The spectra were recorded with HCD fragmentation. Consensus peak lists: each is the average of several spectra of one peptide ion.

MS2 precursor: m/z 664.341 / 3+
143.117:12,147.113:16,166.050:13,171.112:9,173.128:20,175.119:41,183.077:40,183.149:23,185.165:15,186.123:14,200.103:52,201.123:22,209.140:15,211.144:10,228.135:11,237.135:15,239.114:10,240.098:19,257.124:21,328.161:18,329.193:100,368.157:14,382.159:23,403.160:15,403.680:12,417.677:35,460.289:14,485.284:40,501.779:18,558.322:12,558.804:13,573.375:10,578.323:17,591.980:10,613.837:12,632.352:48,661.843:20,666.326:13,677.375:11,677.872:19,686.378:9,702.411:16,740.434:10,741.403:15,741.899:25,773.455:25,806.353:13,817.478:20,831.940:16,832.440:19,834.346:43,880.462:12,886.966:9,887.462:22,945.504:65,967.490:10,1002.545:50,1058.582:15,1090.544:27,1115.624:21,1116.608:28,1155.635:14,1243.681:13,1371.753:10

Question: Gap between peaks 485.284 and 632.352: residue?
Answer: Difference 147.068, in line with phenylalanine (F) (residue mass 147.068).

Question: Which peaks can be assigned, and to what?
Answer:
ion	m/z
y1	175.119
y3	329.193
y5	485.284
y6	632.352
y10	1116.608
y10(2+)	558.804
y14(2+)	832.440
b2	200.103
b3	328.161
b15(2+)	880.462
b2-NH3	183.077

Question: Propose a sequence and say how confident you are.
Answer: AQQYQQQLGQK[+58.0055]FGVPGR - firm